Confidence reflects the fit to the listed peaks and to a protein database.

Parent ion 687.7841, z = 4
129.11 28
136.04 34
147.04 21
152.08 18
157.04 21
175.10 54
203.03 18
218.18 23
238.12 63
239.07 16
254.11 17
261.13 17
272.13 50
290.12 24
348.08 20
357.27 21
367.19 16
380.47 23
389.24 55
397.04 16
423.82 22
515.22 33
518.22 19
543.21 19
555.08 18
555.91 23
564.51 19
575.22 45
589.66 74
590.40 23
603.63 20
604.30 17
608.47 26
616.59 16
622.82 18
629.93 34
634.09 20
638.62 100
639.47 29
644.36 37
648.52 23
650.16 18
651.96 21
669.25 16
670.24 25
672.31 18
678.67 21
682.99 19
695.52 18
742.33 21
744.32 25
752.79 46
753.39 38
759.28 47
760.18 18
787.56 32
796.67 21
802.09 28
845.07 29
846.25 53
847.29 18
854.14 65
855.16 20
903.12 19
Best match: RPKPERPPS[+79.9663]TSSSDSDSDS[+79.9663]GEVDR
Match probability: 0.50
Close rivals: RPKPERPPST[+79.9663]SSSDSDSDS[+79.9663]GEVDR - 0.35; RPKPERPPSTS[+79.9663]SSDSDSDS[+79.9663]GEVDR - 0.05
The site of the modification is ambiguous.
Source protein: Hepatoma-derived growth factor-related protein 2 (Hdgfl2, Q3UMU9)
Organism: Mus musculus
Observed mass: 2747.107 Da
Assigned peaks for the leading candidate:
a1: 129.11
y1: 175.10
b2: 254.11
y2: 290.12
y3: 389.24
y4: 518.22
y5: 575.22
b11-H3PO4++ or b5: 608.47
y6-H3PO4: 644.36
b12-H3PO4++: 651.96
y13-H3PO4++: 669.25
b13-H3PO4++: 695.52
y6: 742.33
b13++ or b20+++: 744.32
b14-H3PO4++ or y14-H2O++: 752.79
y7-H3PO4: 759.28
y7-H3PO4 isotope: 760.18
b15-H3PO4++: 796.67
b14++: 802.09
y8-H3PO4: 846.25
y8-H3PO4 isotope: 847.29
b16-H3PO4++: 854.14
b16++: 903.12

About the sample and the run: Species of origin: Mus musculus. Instrument for these spectra: Orbitrap Fusion Lumos. MS2 resolution: low (0.5 m/z tolerance).